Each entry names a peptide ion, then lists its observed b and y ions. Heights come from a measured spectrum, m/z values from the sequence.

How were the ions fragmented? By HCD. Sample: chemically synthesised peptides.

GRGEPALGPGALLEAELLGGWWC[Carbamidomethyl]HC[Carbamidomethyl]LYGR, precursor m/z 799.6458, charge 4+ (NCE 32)
{175.119, 0.23} <y1+>,
{214.130, 0.03} <b2+>,
{232.140, 0.30} <y2+>,
{249.127, 0.06} <b5++>,
{284.646, 0.04} <b6++>,
{369.698, 0.12} <b8++>,
{395.204, 0.19} <y3+>,
{400.194, 0.19} <b4+>,
{418.225, 0.14} <b9++>,
{446.735, 0.58} <b10++>,
{482.254, 0.98} <b11++>,
{508.288, 0.15} <y4+>,
{538.796, 0.44} <b12++>,
{568.284, 0.46} <b6+>,
{576.247, 0.14} <y8++>,
{595.338, 0.29} <b13++>,
{659.859, 0.22} <b14++>,
{668.318, 0.27} <y5+>,
{669.287, 0.18} <y9++>,
{681.368, 0.71} <b7+>,
{695.378, 0.17} <b15++>,
{697.798, 0.24} <y10++>,
{726.308, 1.00} <y11++>,
{738.389, 0.84} <b8+>,
{759.899, 0.16} <b16++>,
{782.850, 0.45} <y12++>,
{805.377, 0.26} <y6+>,
{816.441, 0.10} <b17++>,
{820.065, 0.15} <y21+++>,
{839.393, 0.39} <y13++>,
{892.464, 0.22} <b10+>,
{903.914, 0.24} <y14++>,
{939.432, 0.41} <y15++>,
{963.501, 0.44} <b11+>,
{1003.954, 0.42} <y16++>,
{1060.496, 0.36} <y17++>,
{1076.585, 0.36} <b12+>,
{1117.038, 0.11} <y18++>,
{1151.487, 0.22} <y8+>,
{1189.669, 0.09} <b13+>,
{1337.567, 0.06} <y9+>,
{1394.588, 0.09} <y10+>,
{1451.610, 0.31} <y11+>,
{1564.694, 0.11} <y12+>

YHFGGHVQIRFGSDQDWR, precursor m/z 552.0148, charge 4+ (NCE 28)
{175.119, 0.06} <y1+>,
{301.130, 0.55} <b2+>,
{347.175, 0.01} <b9+++>,
{350.154, 0.14} <b6++>,
{361.198, 0.86} <y2+>,
{399.688, 0.05} <b7++>,
{448.198, 0.06} <b3+>,
{463.717, 0.04} <b8++>,
{476.225, 0.02} <y3+>,
{496.249, 0.01} <b13+++>,
{502.920, 0.02} <y12+++>,
{520.259, 0.03} <b9++>,
{534.592, 0.05} <b14+++>,
{548.606, 0.05} <y13+++>,
{567.613, 0.04} <y14+++>,
{577.278, 0.03} <b15+++>,
{583.771, 0.03} <y9++>,
{586.620, 0.15} <y15+++>,
{604.284, 0.10} <y4+>,
{615.620, 0.43} <b16+++>,
{635.643, 1.00} <y16+++>,
{640.313, 0.13} <y10++>,
{681.330, 0.16} <y17+++>,
{699.300, 0.13} <b6+>,
{704.342, 0.41} <y11++>,
{753.876, 0.20} <y12++>,
{801.384, 0.02} <b14++>,
{806.343, 0.02} <y6+>,
{850.916, 0.02} <y14++>,
{1010.433, 0.01} <y8+>

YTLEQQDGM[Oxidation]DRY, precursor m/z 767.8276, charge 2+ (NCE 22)
{265.118, 0.46} <b2+>,
{338.182, 0.09} <y2+>,
{378.202, 0.10} <b3+>,
{453.209, 0.14} <y3+>,
{507.245, 0.42} <b4+>,
{514.709, 0.14} <y8++>,
{579.230, 0.09} <y9++>,
{600.245, 0.06} <y4+>,
{635.304, 0.27} <b5+>,
{635.772, 1.00} <y10++>,
{657.266, 0.47} <y5+>,
{677.291, 0.36} <b11++>,
{686.296, 0.30} <y11++>,
{763.362, 0.21} <b6+>,
{772.293, 0.70} <y6+>,
{878.389, 0.18} <b7+>,
{900.352, 0.77} <y7+>,
{1028.410, 0.93} <y8+>,
{1082.446, 0.04} <b9+>,
{1157.453, 0.80} <y9+>,
{1197.473, 0.05} <b10+>,
{1270.537, 0.44} <y10+>,
{1371.584, 0.04} <y11+>

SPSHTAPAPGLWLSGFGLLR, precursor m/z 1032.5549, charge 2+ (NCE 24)
{175.119, 0.03} <y1+>,
{288.203, 0.02} <y2+>,
{409.183, 0.12} <b4+>,
{510.231, 0.18} <b5+>,
{581.268, 0.59} <b6+>,
{662.398, 0.04} <y6+>,
{678.321, 0.03} <b7+>,
{749.358, 0.19} <b8+>,
{749.430, 0.04} <y7+>,
{862.515, 0.06} <y8+>,
{896.996, 0.28} <y17++>,
{940.513, 0.32} <y18++>,
{989.039, 0.03} <y19++>,
{1016.516, 0.05} <b11+>,
{1048.594, 0.07} <y9+>,
{1202.595, 0.03} <b12+>,
{1218.699, 0.02} <y11+>,
{1315.752, 0.27} <y12+>,
{1386.789, 0.02} <y13+>,
{1483.842, 1.00} <y14+>,
{1554.879, 0.23} <y15+>,
{1655.927, 0.13} <y16+>,
{1889.991, 0.02} <b19+>

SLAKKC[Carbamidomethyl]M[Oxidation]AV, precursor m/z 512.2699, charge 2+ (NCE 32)
{118.086, 0.07} <y1+>,
{201.123, 1.00} <b2+>,
{272.160, 0.18} <b3+>,
{412.212, 0.63} <y7++>,
{418.212, 0.10} <b7++>,
{453.730, 0.10} <b8++>,
{468.754, 0.17} <y8++>,
{496.189, 0.14} <y4+>,
{624.284, 0.51} <y5+>,
{688.381, 0.17} <b6+>,
{752.379, 0.46} <y6+>,
{823.416, 0.98} <y7+>

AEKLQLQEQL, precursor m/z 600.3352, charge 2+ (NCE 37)
{132.102, 0.77} <y1+>,
{201.087, 0.64} <b2+>,
{260.160, 0.40} <y2+>,
{329.182, 0.31} <b3+>,
{389.203, 0.09} <y3+>,
{406.237, 0.10} <b7++>,
{442.266, 0.98} <b4+>,
{570.325, 1.00} <b5+>,
{683.409, 0.77} <b6+>,
{811.467, 0.24} <b7+>,
{940.510, 0.17} <b8+>